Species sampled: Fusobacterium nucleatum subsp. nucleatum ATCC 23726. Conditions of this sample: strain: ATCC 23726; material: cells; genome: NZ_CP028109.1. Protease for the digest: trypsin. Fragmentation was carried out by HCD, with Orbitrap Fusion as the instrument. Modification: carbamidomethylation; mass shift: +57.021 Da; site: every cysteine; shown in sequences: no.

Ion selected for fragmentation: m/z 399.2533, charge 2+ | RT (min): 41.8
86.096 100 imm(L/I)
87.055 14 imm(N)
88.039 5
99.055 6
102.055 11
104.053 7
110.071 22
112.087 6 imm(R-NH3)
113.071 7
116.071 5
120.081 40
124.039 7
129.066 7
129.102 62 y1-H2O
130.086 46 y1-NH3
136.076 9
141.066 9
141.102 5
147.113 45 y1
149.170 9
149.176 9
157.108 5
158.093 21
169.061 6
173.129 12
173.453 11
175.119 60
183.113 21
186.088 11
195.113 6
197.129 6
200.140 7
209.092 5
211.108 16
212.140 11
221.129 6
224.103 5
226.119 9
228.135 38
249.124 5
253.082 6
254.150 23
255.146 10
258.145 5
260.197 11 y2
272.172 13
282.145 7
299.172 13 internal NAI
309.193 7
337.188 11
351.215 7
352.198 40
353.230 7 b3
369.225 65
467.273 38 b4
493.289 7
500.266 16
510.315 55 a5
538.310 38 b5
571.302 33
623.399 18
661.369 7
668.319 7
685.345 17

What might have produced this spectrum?
RPVNAIK [very likely, 90%]